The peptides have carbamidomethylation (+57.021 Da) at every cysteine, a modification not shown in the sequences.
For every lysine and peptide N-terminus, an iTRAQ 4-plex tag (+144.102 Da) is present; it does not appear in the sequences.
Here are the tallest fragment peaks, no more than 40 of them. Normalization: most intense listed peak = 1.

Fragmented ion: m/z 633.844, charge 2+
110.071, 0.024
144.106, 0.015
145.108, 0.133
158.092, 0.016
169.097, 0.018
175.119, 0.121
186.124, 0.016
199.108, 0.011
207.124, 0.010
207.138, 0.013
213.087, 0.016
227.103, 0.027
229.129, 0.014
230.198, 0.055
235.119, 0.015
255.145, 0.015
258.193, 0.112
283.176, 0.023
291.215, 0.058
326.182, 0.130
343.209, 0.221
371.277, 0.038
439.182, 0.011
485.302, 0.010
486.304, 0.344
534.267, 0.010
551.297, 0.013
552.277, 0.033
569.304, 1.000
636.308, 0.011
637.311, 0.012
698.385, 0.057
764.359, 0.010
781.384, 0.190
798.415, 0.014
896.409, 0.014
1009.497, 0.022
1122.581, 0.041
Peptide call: LLDPDPEPAR [confident, 99%]
PTMs: only the fixed ones
Molecular formula: C53[13C]3H91N14[15N]O18
Monoisotopic mass: 1265.6738 Da
Share of listed intensity explained: 90%
Bond coverage: 6 of 9
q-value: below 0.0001
Protein's organism: Mus musculus
Observed mass: 1265.673 Da
Peak assignments:
  175.119 y1 +R
  343.209 y3 +PA
  569.304 y5 +PE
  781.384 y7 +PD
  896.409 y8 +D
  1009.497 y9 +L
  258.193 b1 +L
  371.277 b2 +L
  486.304 b3 +D
  698.385 b5 +PD
  158.092 y1-NH3
  229.129 y2-NH3
  326.182 y3-NH3
  551.297 y5-H2O
  552.277 y5-NH3
  764.359 y7-NH3
  230.198 a1
  169.097 PA internal
  199.108 PE-CO internal
  213.087 DP internal
  227.103 PE internal
  439.182 PDPE internal
  145.108 intact tag

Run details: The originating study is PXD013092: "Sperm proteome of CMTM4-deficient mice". Organism of origin: Mus musculus. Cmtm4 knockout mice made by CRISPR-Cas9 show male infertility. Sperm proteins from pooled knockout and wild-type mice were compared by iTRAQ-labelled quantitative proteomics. Recorded for this sample: material: sperm; itraq mix: Cmtm4 knockout and wild type. Digest: trypsin. Spectrometer: Q Exactive.